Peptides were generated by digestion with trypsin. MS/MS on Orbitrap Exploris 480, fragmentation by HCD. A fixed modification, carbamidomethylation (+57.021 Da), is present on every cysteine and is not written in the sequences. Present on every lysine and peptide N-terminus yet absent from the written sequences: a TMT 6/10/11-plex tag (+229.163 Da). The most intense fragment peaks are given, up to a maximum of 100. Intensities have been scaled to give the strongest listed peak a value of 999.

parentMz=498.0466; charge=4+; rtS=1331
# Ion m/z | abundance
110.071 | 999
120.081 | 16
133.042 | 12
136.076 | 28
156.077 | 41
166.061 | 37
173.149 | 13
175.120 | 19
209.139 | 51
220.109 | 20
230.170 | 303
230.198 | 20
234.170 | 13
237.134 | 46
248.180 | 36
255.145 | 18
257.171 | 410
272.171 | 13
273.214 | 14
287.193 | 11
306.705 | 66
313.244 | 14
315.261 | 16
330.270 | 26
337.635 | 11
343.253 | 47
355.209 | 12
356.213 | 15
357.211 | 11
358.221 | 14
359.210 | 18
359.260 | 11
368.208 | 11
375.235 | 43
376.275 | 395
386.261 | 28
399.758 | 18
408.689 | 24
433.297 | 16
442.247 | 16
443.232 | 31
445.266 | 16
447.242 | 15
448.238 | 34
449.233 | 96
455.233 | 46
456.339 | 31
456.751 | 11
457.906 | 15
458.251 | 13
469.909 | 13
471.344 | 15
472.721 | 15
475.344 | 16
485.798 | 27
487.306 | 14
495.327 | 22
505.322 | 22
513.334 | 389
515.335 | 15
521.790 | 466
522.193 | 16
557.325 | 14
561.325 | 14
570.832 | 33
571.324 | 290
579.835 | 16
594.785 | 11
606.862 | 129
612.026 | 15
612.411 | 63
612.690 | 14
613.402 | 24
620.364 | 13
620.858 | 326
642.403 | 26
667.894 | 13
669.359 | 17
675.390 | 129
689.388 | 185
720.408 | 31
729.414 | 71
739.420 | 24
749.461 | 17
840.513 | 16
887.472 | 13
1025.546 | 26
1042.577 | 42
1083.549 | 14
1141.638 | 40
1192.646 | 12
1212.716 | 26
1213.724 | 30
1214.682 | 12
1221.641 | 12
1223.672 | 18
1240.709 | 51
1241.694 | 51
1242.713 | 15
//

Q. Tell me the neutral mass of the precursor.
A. 1988.157 Da; that is (m/z − 1.00728) times 4.

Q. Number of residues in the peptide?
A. The peptide is 13 residues long.

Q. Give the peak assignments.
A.
376.28 → y1
513.33 → y2
257.17 → y2++
306.71 → y3++
749.46 → y4
375.24 → y4++
343.25 → b1
456.34 → b2
642.40 → b4
399.76 → b5++
1042.58 → b7
521.79 → b7++
1141.64 → b8
571.32 → b8++
1240.71 → b9
620.86 → b9++
689.39 → b10++
495.33 → y2-H2O
1025.55 → b7-NH3
1223.67 → b9-NH3
315.26 → a1
1212.72 → a9
209.14 → internal VH-CO
237.13 → internal VH
110.07 → imm. H
230.17 → intact tag
1213.72 → a9 13C

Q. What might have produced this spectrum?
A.
* LLGEREDVVHVHK [0.99]

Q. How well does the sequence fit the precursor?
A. Calc. m/z 498.0466, error 0.0 ppm.

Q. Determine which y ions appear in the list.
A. y1, y2, y3 and y4.

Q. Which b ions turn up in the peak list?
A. b1, b2, b4, b5, b7, b8, b9 and b10.